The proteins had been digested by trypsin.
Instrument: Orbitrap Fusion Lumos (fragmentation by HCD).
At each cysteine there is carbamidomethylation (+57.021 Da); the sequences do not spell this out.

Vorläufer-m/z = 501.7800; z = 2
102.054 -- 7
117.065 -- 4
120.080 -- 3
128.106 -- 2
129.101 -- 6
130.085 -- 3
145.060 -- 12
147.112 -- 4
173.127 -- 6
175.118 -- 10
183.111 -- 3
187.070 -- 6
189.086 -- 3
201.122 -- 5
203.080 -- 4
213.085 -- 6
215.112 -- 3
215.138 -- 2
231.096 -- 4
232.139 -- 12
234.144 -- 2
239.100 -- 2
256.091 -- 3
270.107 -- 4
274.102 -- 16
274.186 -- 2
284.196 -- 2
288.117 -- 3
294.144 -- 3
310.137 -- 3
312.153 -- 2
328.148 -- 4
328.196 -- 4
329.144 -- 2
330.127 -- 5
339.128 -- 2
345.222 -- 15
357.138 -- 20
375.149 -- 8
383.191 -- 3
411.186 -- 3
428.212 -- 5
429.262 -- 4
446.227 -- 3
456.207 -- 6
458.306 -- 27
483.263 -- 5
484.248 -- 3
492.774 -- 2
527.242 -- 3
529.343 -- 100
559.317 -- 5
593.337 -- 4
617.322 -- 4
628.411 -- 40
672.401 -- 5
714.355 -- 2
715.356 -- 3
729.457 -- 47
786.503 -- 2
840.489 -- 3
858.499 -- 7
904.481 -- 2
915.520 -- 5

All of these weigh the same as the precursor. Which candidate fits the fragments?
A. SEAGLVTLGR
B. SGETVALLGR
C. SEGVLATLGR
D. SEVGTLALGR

SGETVALLGR, labeled B. Counting the matched b and y ions gives 5 for A, 12 for B, 6 for C and 5 for D.

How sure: confident
Ion assignments: 102.054 (E immonium), 117.065 (a2), 145.060 (b2), 173.127 (internal-TV-CO), 175.118 (y1), 183.111 (internal-TV-H2O), 187.070 (internal-GE), 201.122 (internal-TV), 213.085 (internal-ET-H2O), 215.112 (y2-NH3), 231.096 (internal-ET), 232.139 (y2), 256.091 (b3-H2O), 270.107 (internal-GET-H2O), 274.102 (b3), 284.196 (internal-VAL), 288.117 (internal-GET), 328.196 (y3-NH3), 345.222 (y3), 357.138 (b4-H2O), 375.149 (b4), 456.207 (b5-H2O), 458.306 (y4), 492.774 (parent-H2O++), 527.242 (b6-H2O), 529.343 (y5), 628.411 (y6), 729.457 (y7), 840.489 (y8-H2O), 858.499 (y8), 915.520 (y9)